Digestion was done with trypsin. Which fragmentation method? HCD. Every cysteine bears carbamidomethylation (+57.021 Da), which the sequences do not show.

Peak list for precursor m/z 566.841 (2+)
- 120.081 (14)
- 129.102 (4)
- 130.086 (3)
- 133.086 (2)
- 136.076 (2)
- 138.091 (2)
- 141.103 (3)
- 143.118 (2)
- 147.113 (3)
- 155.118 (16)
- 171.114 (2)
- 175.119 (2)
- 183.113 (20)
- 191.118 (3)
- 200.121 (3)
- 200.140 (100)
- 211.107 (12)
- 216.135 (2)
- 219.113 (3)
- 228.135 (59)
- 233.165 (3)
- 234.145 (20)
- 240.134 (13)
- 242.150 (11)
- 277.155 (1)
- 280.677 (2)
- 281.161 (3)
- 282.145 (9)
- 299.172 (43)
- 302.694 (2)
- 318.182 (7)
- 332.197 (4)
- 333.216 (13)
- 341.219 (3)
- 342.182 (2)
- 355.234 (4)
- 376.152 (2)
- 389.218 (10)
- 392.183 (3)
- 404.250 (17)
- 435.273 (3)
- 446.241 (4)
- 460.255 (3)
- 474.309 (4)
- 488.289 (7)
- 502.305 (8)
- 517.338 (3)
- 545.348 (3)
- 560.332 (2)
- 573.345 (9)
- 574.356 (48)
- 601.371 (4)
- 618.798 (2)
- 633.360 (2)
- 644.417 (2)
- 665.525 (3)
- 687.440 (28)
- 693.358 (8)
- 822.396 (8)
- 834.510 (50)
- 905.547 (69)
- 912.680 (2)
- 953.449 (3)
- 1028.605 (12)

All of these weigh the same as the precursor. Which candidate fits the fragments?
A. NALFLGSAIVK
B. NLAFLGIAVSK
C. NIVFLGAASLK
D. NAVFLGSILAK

Option B, NLAFLGIAVSK. A count of matched b and y ions gives 8 for A, 12 for B, 3 for C and 2 for D.

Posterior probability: 99%
Peak identities: 200.140 a2 | 905.547 y9 | 228.135 b2 | 834.510 y8 | 574.356 y6 | 299.172 b3 | 687.440 y7 | 234.145 y2 | 404.250 y4 | 120.081 imm. F | 333.216 y3 | 211.107 b2-NH3 | 242.150 int. GIA | 389.218 int. AFLG | 282.145 b3-NH3 | 318.182 int. FLG | 332.197 int. LAF | 446.241 b4 | 355.234 int. LGIA | 129.102 y1-H2O | 517.338 y5 | 147.113 y1 | 341.219 int. GIAV | 130.086 y1-NH3 | 219.113 int. AF | 281.161 b3-H2O | 191.118 int. AF-CO | 216.135 y2-H2O | 143.118 int. LG-CO | 171.114 int. LG